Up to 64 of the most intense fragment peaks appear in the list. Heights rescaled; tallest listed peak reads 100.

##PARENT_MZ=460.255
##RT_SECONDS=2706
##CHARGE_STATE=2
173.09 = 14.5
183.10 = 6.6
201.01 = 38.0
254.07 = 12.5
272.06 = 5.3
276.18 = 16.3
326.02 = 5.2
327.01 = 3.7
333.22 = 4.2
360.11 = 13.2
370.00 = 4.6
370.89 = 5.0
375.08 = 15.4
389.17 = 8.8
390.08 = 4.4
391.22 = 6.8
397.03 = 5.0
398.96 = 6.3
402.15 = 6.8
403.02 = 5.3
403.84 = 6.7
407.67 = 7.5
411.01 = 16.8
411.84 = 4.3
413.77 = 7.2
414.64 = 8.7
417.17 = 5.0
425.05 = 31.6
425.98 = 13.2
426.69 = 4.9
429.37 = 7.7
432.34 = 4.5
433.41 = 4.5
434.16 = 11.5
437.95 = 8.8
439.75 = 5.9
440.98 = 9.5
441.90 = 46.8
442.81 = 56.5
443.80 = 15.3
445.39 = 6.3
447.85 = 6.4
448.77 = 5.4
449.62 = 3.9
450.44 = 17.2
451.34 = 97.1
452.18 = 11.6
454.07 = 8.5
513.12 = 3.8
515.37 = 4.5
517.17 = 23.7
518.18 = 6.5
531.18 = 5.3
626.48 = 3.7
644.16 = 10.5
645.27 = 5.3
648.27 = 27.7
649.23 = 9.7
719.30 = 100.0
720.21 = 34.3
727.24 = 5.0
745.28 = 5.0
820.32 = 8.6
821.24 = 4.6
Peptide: VTAMQLTR (almost certain)
PTMs: none
Elemental formula: C38H70N12O12S
Monoisotopic mass: 918.4957 Da
Intensity explained: 53%
Cleavages seen: 7 of 7
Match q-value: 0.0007
Measured neutral mass: 918.495 Da
Residues whose order the peaks leave open: none
Peak identities:
ion	m/z
y2	276.18
y3	389.17
y4	517.17
y5	648.27
y6	719.30
y6++	360.11
y7	820.32
b2	201.01
b3	272.06
b5	531.18
b6	644.16
b7	745.28
b2-H2O	183.10
b3-H2O	254.07
b5-H2O	513.12
b7-H2O	727.24
a2	173.09
prec-H2O++	451.34
y4 13C	518.18
b6 13C	645.27
y5 13C	649.23
y6 13C	720.21
y7 13C	821.24

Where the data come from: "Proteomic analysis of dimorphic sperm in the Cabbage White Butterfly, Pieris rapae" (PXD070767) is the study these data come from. Organism(s): Pieris rapae rapae. Conditions of this sample: health: wild-caught adult male. enzyme=trypsin. The measurements used Orbitrap Fusion Lumos as the mass spectrometer and CID for fragmentation. Expect fragment mass errors of up to 0.5 m/z.